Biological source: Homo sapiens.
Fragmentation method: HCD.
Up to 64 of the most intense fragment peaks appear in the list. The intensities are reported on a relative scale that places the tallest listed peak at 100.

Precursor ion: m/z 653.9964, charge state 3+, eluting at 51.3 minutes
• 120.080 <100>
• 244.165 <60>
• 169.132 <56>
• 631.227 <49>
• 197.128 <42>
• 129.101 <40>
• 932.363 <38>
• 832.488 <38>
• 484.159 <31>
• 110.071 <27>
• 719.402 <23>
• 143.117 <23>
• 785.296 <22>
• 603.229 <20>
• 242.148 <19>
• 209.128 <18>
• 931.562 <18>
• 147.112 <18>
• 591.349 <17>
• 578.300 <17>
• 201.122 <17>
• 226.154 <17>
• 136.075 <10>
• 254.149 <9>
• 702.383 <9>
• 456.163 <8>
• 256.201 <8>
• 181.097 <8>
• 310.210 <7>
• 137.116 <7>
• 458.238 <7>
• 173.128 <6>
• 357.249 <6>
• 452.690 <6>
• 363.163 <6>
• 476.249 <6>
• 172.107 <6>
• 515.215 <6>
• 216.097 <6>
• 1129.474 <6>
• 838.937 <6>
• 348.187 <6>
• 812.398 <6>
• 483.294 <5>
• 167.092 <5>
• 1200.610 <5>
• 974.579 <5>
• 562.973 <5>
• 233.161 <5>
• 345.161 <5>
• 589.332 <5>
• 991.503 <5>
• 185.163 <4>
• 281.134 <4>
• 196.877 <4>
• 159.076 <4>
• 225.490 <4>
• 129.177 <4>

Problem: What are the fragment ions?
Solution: 110.07 -> immonium H, 120.08 -> immonium F, 129.10 -> y1-H2O, 147.11 -> y1, 159.08 -> a2, 169.13 -> int PV-CO, 197.13 -> int PV, 216.10 -> int QS, 226.15 -> y2-H2O, 242.15 -> int LQ, 244.17 -> y2, 310.21 -> int PVL, 357.25 -> y3, 363.16 -> int QSF, 456.16 -> a4, 476.25 -> int LQSF, 484.16 -> b4, 515.22 -> b9++, 591.35 -> y5, 603.23 -> a5, 631.23 -> b5, 702.38 -> y6-NH3, 719.40 -> y6, 785.30 -> b7, 832.49 -> y7, 931.56 -> y8, 932.36 -> b8

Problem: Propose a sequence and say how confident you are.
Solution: DAC(cam)HFPGFPVLQSFLPK (near certain, 99%)

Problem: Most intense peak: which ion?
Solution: m/z: 120.080 | Ion: immonium F | Description: the immonium ion of phenylalanine

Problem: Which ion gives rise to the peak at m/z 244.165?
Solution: m/z 244.165 is assigned as y2, that is, the last 2 residues (PK), charge 1+.

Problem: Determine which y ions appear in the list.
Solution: y1, y2, y3, y5, y6, y7 and y8.